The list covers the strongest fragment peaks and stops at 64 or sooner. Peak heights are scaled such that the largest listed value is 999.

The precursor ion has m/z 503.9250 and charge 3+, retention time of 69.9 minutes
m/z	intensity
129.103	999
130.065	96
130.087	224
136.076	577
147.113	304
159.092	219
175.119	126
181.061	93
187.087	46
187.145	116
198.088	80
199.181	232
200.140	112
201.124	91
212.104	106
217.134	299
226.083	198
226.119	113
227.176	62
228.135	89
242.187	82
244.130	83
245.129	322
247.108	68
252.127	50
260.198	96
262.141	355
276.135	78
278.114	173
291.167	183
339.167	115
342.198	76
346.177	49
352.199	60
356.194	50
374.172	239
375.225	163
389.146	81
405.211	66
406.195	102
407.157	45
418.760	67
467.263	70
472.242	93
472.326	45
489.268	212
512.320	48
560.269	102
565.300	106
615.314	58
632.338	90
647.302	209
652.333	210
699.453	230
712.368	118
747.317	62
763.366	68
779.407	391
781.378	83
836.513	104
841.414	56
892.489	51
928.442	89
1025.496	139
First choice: QDLKPFEYNLDK, 99%
Theoretical neutral mass: 1508.7511 Da
Precursor mass error: +1.4 ppm
Backbone bonds with an ion: 8 of 11
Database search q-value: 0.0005
Protein match: Nickel ABC transporter, periplasmic nickel-binding protein (nikA, D5RAX1)
Location: 336-347
Precursor neutral mass: 1508.753 Da
Interpreted peaks: 147.113 y1 | 262.141 y2 | 375.225 y3 | 489.268 y4 | 652.333 y5 | 781.378 y6 | 928.442 y7 | 1025.496 y8 | 129.103 y1-H2O | 130.087 y1-NH3 | 244.130 y2-H2O | 472.242 y4-NH3 | 763.366 y6-H2O | 226.083 b2-H2O | 339.167 b3-H2O | 467.263 b4-H2O | 565.300 b5-NH3 | 712.368 b6-NH3 | 356.194 b6-H2O^2+ | 841.414 b7-NH3 | 374.172 int(PFE) | 389.146 int(EYN-H2O) | 407.157 int(EYN) | 136.076 imm Y
Likely also present: TLHPNIHGGILALR (3+, m/z 504.63): 175.119 y1 | 352.199 b3 | 472.326 y4 | 699.453 y7 | 836.513 y8

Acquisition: In terms of species, the sample is from Fusobacterium nucleatum subsp. nucleatum ATCC 23726. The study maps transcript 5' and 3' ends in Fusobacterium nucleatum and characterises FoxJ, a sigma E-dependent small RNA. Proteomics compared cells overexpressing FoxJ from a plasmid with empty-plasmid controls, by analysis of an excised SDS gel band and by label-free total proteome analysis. Experimental condition: strain: ATCC 23726; material: cells; genome: NZ_CP028109.1. The proteins had been digested by trypsin. Note that the data were acquired on Orbitrap Fusion with HCD fragmentation.